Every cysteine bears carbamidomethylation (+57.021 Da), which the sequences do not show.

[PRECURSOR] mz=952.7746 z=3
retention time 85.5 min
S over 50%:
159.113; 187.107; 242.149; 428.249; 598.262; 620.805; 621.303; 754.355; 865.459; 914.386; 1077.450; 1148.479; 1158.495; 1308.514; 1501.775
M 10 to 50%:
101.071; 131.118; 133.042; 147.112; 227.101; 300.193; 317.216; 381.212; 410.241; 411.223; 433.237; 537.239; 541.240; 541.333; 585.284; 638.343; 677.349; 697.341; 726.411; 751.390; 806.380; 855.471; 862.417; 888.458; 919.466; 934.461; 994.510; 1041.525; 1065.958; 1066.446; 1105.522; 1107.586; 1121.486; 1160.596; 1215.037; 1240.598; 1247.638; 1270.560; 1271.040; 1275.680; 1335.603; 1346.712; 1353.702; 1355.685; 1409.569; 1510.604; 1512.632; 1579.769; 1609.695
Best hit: SVIQIGQPEHSAVTTCAYCGVGCSFK (0.99)
Modifications: only the fixed ones
Formula: C121H190N34O40S3
Monoisotopic mass: 2855.3041 Da
Mass error: -0.7 ppm
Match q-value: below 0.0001
Order not shown by the fragments: S1-V2, G6-Q7, P8-A12, S24-F25
What each peak is:
101.071 imm. Q
133.042 imm. C(cam)
147.112 y1
159.113 a2
187.107 b2
227.101 int PE
242.149 int IQ
300.193 b3
381.212 y3
410.241 b4-H2O
411.223 b4-NH3
428.249 b4
541.240 y4
541.333 b5
598.262 y5
621.303 int PEHSAV
697.341 y6
726.411 b7
754.355 y7
914.386 y8
1065.958 y19^2
1077.450 y9
1121.486 y20-NH3^2
1148.479 y10
1158.495 y21^2
1215.037 y22^2
1247.638 b12
1270.560 y23-NH3^2
1308.514 y11
1335.603 y24^2
1346.712 b13
1409.569 y12
1510.604 y13
1609.695 y14
Probably mixed in: NVGHEPHVDLAALPEPALEPAHAGSGIR, 3+, precursor 952.16. Ions: b5 537.239, y9 865.459, y10 994.510, y11 1107.586, b12 1240.598, y13 1275.680, y15 1501.775

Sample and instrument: Enzyme: trypsin. Tandem mass spectra were obtained on Orbitrap Exploris 480 by means of HCD fragmentation.